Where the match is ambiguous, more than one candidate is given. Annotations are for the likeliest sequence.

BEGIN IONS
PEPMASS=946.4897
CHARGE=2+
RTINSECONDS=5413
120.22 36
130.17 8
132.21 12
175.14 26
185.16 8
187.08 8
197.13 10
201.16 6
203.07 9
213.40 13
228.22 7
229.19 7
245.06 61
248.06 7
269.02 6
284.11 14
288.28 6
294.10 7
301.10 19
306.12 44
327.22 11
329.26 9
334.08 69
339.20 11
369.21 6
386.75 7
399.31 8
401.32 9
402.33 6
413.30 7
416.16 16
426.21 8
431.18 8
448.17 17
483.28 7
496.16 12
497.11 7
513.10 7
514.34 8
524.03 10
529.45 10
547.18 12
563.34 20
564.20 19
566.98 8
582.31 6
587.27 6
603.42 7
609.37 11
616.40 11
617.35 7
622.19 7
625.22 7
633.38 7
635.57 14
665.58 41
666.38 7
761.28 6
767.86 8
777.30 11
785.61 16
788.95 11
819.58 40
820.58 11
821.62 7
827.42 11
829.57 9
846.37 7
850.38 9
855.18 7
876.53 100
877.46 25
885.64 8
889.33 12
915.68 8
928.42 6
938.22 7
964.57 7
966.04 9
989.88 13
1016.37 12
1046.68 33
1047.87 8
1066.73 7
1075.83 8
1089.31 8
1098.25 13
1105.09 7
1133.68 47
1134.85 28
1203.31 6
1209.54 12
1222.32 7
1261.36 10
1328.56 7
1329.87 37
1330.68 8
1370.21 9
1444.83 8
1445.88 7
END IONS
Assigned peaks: y8 = 876.53; b2 = 334.08; y11 = 1133.68; a2 = 306.12; y13++ = 665.58; y7 = 819.58; y13 = 1329.87; y10 = 1046.68; y11 13C = 1134.85; y1 = 175.14; y8 13C = 877.46; b4 = 563.34; b3 = 448.17; y5 = 635.57; y9 = 989.88; b9 = 1016.37; y7 13C = 820.58; y10++ = 524.03; b7-NH3 = 829.57; y3 = 401.32; y14 = 1444.83; y10 13C = 1047.87; b3-NH3 = 431.18; y13 13C = 1330.68; b8-H2O = 885.64; b13 = 1328.56; b7 = 846.37; y14 13C = 1445.88; y2 = 288.28
Peptide: FWNDPVSGIGPSAYLIR
Conf.: confident
Next best: none
Elemental formula: C89H130N22O24
Monoisotopic mass: 1890.9628 Da
Matched intensity: 48%
Bonds covered: 13 of 16
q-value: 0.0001
Observed mass: 1890.965 Da
Residues the ladder does not order: F1-W2, P5-V6, P11-S12

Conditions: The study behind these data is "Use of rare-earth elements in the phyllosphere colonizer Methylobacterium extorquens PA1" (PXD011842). The sample analysed here came from Methylorubrum extorquens PA1. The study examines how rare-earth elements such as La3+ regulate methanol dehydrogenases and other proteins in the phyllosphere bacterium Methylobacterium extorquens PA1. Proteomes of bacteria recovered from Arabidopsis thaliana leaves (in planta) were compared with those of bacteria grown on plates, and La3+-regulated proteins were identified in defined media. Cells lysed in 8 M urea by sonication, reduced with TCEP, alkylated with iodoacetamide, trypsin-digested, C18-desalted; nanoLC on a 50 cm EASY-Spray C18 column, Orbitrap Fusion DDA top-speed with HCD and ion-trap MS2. Sample details: strain: PA1; material: bacterial cells. Proteolysis was carried out with trypsin. Spectra from Orbitrap Fusion, fragmentation method HCD. Fragment masses are of low resolution, good to about 0.5 m/z.